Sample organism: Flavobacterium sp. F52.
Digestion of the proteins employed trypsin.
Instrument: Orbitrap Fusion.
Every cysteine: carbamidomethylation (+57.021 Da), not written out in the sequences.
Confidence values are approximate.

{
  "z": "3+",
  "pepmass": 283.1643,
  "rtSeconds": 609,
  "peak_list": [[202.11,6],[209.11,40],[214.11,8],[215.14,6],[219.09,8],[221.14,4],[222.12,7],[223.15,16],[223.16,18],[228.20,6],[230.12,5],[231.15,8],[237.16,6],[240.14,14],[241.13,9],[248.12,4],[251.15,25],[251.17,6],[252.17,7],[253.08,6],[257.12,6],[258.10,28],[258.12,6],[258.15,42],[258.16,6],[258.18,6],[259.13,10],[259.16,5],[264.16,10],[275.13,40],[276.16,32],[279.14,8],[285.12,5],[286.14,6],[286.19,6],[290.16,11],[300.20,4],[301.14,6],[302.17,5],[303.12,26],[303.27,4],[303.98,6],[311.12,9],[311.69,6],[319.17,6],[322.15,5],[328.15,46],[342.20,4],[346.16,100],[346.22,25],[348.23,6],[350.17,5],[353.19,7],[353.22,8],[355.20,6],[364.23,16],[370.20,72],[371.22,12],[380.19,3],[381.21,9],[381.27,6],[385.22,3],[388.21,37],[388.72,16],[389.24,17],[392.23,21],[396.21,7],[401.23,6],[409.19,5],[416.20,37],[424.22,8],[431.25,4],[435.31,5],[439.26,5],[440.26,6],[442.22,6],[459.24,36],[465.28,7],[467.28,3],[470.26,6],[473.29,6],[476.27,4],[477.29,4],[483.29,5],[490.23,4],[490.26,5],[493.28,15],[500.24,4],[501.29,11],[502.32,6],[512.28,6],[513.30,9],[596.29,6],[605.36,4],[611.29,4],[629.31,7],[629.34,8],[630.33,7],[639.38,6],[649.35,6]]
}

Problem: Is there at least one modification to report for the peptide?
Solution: No modifications to list.

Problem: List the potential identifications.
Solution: AHHLLEK
Reliability: firm

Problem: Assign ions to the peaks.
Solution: b2 at 209.11, y2-H2O at 258.15, y2-NH3 at 259.13, y2 at 276.16, b3-H2O at 328.15, b3 at 346.16, int(HLL) at 364.23, y6++ at 388.72, y3 at 389.24, a4 at 431.25, b4 at 459.24, int(HHLL) at 501.29, y4 at 502.32, y5 at 639.38

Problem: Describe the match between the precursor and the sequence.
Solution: Taking 283.1643 as the calculated m/z, the error equals -0.1 ppm.